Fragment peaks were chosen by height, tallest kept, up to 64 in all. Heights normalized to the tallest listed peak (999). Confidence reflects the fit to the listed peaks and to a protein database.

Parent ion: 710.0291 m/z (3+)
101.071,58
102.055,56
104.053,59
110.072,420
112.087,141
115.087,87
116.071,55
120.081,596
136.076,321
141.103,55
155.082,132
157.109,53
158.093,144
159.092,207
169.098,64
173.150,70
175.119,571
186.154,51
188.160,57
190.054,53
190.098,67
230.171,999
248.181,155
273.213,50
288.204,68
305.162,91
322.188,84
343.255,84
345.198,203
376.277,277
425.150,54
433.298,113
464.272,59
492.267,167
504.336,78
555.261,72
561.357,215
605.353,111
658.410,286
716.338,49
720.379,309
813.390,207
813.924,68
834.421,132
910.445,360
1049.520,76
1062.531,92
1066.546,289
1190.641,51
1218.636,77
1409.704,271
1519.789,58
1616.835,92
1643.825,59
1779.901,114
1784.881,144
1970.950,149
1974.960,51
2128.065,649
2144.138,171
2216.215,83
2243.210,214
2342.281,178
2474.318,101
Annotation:
175.119	y1+
322.188	y2+
716.338	y6+
813.390	y7+
910.445	y8+
1066.546	y9+
345.198	b1+
492.267	b2+
605.353	b3+
720.379	b4+
834.421	b5+
1062.531	b7+
1218.636	b8+
1643.825	b13+
157.109	y1-H2O+
158.093	y1-NH3+
305.162	y2-NH3+
555.261	y4-NH3+
1049.520	y9-NH3+
464.272	a2+
1190.641	a8+
2128.065	precursor+
112.087	imm R-NH3
120.081	imm F
136.076	imm Y
230.171	tag ion
Ranked matches:
#1 (tmt)-DFIDNLDRPPGSSYFR (high, 99%)
Modified residues: a TMT 6/10/11-plex tag on the N-terminus; Monoisotopic mass: 2127.0588 Da; Error: +3.1 ppm; Explained intensity: 57%; Bonds covered: 12 of 15; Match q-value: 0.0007; From protein: Rab-like protein 6 (RABL6, Q3YEC7); Position in protein: 193-208; Protein's organism: Homo sapiens

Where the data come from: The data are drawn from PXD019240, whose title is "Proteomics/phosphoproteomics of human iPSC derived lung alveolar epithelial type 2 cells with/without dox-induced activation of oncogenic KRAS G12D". organism=Homo sapiens. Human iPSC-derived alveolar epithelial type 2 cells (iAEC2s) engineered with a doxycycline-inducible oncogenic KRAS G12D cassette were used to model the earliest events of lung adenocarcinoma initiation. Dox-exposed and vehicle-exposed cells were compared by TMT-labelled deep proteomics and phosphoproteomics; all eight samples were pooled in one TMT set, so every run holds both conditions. Sample details: strain: iPSC line with NKX2-1 GFP and SFTPC tdTomato reporters; material: iPSC-derived alveolar epithelial type 2 cells; genotype: doxycycline-inducible KRAS G12D in AAVS1; extract: whole proteome; tmt mix: doxycycline vs vehicle. Peptides were produced with trypsin as the protease. The mass spectrometer was Q Exactive HF-X. Charge deconvolution was applied to those fragments whose charge was readable.